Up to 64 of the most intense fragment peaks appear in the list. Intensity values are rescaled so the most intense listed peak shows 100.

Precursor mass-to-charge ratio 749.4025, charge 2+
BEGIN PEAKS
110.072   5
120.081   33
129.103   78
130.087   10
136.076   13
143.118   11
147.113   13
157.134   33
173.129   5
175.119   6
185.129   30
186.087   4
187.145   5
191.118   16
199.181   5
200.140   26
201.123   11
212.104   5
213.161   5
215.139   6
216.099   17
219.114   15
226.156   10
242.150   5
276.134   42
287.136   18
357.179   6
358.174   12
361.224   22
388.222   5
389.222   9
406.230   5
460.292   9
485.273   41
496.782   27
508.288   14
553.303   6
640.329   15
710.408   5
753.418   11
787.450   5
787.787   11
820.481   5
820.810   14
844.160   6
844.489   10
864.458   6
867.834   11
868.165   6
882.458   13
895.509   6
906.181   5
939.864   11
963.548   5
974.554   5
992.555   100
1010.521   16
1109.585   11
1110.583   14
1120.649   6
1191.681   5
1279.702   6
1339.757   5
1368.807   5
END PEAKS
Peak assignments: [(147.113, "y1+ +K"), (406.230, "y4+ +GTT"), (553.303, "y5+ +F"), (640.329, "y6+ +S"), (753.418, "y7+ +I"), (882.458, "y8+ +E"), (1010.521, "y9+ +Q"), (1109.585, "y10+ +V"), (1279.702, "y12+ +GL"), (219.114, "b2+ +FA"), (276.134, "b3+ +G"), (389.222, "b4+ +L"), (129.103, "y1-H2O+"), (130.087, "y1-NH3+"), (388.222, "y4-H2O+"), (864.458, "y8-H2O+"), (191.118, "a2+"), (361.224, "a4+"), (242.150, "int AGL"), (357.179, "int VQE"), (120.081, "immonium F"), (1110.583, "y10+ 13C")]
Likeliest peptide: FAGLVQEISFGTTK - near certain
Molecular formula: C69H108N16O21
Monoisotopic mass: 1496.7875 Da
Error: +2.0 ppm
Intensity explained: 40%
Species: Homo sapiens

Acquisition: The sample material stems from Homo sapiens. Fragmentation mode: HCD.